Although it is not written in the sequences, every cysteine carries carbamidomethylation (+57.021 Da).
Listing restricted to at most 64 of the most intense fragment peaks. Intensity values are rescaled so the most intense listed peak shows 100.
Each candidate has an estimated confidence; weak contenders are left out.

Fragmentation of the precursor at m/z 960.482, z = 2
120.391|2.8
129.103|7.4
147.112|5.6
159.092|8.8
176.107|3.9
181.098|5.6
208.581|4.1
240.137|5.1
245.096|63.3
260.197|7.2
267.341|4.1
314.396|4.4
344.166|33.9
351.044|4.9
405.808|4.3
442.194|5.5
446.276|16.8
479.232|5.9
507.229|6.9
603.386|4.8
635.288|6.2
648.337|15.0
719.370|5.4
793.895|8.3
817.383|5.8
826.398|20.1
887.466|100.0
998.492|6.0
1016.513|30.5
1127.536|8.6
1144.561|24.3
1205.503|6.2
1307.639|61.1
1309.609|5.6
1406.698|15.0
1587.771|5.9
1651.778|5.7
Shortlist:
  GVLPM[Oxidation]VYQEPAASDWLK (very strong, 99%)
PTMs: oxidation on M5 | Molecular formula: C88H134N20O26S | Calculated monoisotopic mass: 1918.9499 Da | Share of listed intensity explained: 82% | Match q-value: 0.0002 | Source protein: Pyruvate kinase (LOC113500423, A0A7E5W8P4) | Protein positions: 473-489
Peaks accounted for: 129.103 = a2; 147.112 = y1; 159.092 = W immonium; 240.137 = internal PAA; 245.096 = internal PM[Oxidation]; 260.197 = y2; 344.166 = internal PM[Oxidation]V; 442.194 = internal PAASD; 446.276 = y3; 507.229 = internal PM[Oxidation]VY; 635.288 = internal PM[Oxidation]VYQ; 648.337 = y5; 719.370 = y6; 817.383 = y14-NH3 2+; 887.466 = y8; 998.492 = y9-H2O; 1016.513 = y9; 1127.536 = y10-NH3; 1144.561 = y10; 1307.639 = y11; 1406.698 = y12

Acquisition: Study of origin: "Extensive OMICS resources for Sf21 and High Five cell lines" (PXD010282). The study covers Spodoptera frugiperda and Trichoplusia ni. Recorded for this sample: strain: High Five; material: cells; extract: tryptic peptides, high pH reversed-phase prefractionated; method: MaxQuant Andromeda peak list, HCD FTMS. Cleavage enzyme: trypsin. Multiply charged fragments may be listed at their singly charged m/z, since the data were charge-deconvoluted.